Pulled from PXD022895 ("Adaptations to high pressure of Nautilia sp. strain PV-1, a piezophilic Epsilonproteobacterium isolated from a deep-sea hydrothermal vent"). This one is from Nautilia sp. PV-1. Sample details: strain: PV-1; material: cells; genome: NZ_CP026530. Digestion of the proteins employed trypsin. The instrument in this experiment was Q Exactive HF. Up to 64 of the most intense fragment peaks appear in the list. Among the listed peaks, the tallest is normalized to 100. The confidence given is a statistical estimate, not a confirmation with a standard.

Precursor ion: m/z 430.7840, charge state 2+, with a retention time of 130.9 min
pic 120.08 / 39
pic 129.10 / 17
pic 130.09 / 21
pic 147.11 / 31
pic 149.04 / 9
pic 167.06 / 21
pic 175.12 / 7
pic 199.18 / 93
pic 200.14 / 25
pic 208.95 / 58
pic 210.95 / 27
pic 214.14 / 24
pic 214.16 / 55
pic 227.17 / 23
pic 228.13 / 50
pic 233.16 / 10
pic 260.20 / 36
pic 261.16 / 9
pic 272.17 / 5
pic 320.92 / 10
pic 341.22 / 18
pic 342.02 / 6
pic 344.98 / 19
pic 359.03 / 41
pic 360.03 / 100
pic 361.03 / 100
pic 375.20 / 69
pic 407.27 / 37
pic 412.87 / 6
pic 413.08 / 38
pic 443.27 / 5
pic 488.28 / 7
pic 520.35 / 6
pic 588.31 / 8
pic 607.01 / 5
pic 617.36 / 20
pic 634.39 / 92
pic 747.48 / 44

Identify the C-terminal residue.
K (lysine).

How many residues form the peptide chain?
Its length is 7 residues.

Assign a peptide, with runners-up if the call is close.
LLNLFIK (99%)

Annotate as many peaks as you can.
m/z 120.08: imm F
m/z 129.10: y1-H2O+
m/z 130.09: y1-NH3+
m/z 147.11: y1+
m/z 199.18: a2+
m/z 227.17: b2+
m/z 260.20: y2+
m/z 341.22: b3+
m/z 375.20: internal-NLF
m/z 407.27: y3+
m/z 488.28: internal-LNLF
m/z 520.35: y4+
m/z 617.36: y5-NH3+
m/z 634.39: y5+
m/z 747.48: y6+

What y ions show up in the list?
y1, y2, y3, y4, y5 and y6.